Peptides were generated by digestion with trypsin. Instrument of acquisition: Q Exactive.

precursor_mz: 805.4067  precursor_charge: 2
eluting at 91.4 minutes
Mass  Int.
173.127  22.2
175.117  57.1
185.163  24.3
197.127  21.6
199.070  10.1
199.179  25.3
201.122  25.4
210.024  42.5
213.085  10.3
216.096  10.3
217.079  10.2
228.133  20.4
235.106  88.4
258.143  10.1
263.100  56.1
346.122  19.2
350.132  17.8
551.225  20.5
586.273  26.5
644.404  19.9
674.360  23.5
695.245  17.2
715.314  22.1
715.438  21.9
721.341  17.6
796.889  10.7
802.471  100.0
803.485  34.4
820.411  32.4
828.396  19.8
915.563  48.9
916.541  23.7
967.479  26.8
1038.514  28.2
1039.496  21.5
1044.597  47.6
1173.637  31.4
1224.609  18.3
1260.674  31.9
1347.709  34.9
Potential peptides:
- DFSSEEISAEVLRK - 99%
Elemental formula: C69H112N18O26 | Error: -0.4 ppm | Matched intensity: 55% | Bonds covered: 8 of 13 | Neutral mass: 1608.799 Da | Order not fixed by the main ion series: D1-F2, E10-K14
Fragment ions: 173.13 int. IS-CO, 199.07 int. SE-H2O, 201.12 int. IS, 217.08 int. SE, 235.11 a2+, 263.10 b2+, 346.12 int. SEE, 350.13 b3+, 644.40 y5+, 674.36 y12++, 695.25 b6+, 715.44 y6+, 796.89 prec-NH3++, 802.47 y7+, 915.56 y8+, 1044.60 y9+, 1173.64 y10+, 1260.67 y11+, 1347.71 y12+